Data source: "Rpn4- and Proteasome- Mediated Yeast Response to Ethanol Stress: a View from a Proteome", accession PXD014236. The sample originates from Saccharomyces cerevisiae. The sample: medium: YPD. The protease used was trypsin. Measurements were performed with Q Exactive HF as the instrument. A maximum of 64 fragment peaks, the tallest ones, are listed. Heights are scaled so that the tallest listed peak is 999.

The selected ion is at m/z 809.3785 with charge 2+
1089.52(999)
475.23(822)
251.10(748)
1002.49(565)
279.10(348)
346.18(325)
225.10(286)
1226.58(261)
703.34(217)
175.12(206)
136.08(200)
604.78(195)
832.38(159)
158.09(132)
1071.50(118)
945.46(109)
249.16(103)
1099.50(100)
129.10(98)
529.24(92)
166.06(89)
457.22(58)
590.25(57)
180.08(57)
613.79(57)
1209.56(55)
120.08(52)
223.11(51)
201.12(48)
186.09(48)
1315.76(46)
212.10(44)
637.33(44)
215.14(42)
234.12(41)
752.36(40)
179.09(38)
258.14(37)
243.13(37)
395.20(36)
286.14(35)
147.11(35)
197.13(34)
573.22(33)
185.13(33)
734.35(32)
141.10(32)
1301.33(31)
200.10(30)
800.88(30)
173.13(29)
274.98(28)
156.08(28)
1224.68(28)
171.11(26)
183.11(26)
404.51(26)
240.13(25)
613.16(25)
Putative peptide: DYIHSGLELDEGNR
Confidence in the match: 99%
PTMs: none
Chemical formula: C68H104N20O26
Monoisotopic mass: 1616.7431 Da
Intensity explained: 82%
Protein: Saccharolysin (PRD1, P25375)
Protein positions: 165-178
Species: Saccharomyces cerevisiae
Neutral mass: 1616.742 Da
Order not fixed by the main ion series: D1-Y2, G12-N13
Labelled peaks: y1 (175.12) | y3 (346.18) | y4 (475.23) | y5 (590.25) | y6 (703.34) | y7 (832.38) | y8 (945.46) | y9 (1002.49) | y10 (1089.52) | y11 (1226.58) | y11 2+ (613.79) | b2 (279.10) | b4 (529.24) | y1-NH3 (158.09) | y4-H2O (457.22) | y5-NH3 (573.22) | y10-H2O (1071.50) | y11-NH3 (1209.56) | y11-H2O 2+ (604.78) | a2 (251.10) | int. GL (171.11) | int. LE-CO (215.14) | int. HS (225.10) | int. SGL-H2O (240.13) | int. LE (243.13) | int. SGL (258.14) | int. IHSG (395.20) | Imm-Y (136.08)